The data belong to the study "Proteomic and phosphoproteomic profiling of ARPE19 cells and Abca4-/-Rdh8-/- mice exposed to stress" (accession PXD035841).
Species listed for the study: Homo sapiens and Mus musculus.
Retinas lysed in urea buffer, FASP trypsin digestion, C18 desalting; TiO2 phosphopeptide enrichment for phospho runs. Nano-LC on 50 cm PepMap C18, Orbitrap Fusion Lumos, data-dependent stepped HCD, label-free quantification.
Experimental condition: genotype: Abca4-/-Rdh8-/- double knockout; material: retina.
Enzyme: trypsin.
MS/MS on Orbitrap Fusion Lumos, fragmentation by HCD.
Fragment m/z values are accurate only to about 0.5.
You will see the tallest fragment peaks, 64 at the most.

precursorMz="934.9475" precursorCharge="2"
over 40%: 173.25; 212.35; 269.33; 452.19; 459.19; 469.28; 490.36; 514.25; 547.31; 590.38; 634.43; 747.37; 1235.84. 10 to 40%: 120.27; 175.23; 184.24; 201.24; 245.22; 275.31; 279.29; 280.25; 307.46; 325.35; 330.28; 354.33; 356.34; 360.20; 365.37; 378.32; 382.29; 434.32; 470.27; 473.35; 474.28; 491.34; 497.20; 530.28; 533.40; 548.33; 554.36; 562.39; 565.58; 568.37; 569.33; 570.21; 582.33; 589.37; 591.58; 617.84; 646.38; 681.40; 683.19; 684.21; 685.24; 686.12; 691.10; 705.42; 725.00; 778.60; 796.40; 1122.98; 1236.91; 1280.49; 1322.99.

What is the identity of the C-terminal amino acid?
Phenylalanine, symbol F.

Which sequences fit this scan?
  VDDEMPQHAVLSGPNLF | almost certain

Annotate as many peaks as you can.
120.27: F immonium; 279.29: y2; 330.28: b3; 459.19: b4; 473.35: y4-17; 490.36: y4; 491.34: y4 M+1; 547.31: y5; 548.33: y5 M+1; 562.39: a5; 590.38: b5; 634.43: y6; 747.37: y7; 1235.84: b11; 1236.91: b11 M+1

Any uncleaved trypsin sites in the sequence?
Zero missed sites.

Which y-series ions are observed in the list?
y2, y4, y5, y6 and y7.

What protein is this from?
Cell adhesion molecule 1 (CADM1, Q9BY67, Homo sapiens), residues 283 to 299; the same sequence is also encoded elsewhere (other genes: 1).

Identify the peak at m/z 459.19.
Ion: b4. m/z: 459.19. Corresponds to the first 4 residues (VDDE), charge 1+.